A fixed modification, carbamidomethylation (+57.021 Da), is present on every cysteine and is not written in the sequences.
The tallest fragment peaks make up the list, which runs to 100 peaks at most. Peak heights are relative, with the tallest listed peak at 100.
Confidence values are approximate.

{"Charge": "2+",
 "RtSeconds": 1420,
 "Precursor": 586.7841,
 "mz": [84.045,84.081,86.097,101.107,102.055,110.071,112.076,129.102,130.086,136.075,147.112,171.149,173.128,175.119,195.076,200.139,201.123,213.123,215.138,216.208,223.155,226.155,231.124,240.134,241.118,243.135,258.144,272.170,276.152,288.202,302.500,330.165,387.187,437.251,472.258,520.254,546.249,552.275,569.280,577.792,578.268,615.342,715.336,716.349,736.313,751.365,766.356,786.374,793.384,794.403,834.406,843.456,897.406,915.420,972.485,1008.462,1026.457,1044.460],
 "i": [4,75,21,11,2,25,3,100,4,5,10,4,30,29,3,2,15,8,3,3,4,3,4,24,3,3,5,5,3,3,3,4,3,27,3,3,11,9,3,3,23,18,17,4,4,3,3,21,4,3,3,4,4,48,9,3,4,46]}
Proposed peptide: KEEAYDYVR
Match confidence: confident
Modifications: none; Molecular formula: C52H77N13O18; Monoisotopic mass: 1171.5510 Da; Mass error: +2.3 ppm; Measured neutral mass: 1171.554 Da; Order not shown by the fragments: Y7-V8
Peaks accounted for:
mz,ion
175.119,y_1
437.251,y_3
552.275,y_4
715.336,y_5
786.374,y_6
915.420,y_7
1044.460,y_8
258.144,b_2
387.187,b_3
736.313,b_6
897.406,y_7-H2O
1026.457,y_8-H2O
240.134,b_2-H2O
241.118,b_2-NH3
101.107,a_1
578.268,p-NH3²⁺
84.045,immonium E-H2O
84.081,immonium K-NH3
102.055,immonium E
136.075,immonium Y

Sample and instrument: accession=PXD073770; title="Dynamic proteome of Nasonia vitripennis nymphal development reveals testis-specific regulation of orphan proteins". Sample: Nasonia vitripennis. Proteins were subjected to digestion with trypsin. Note that the instrument was Q Exactive HF.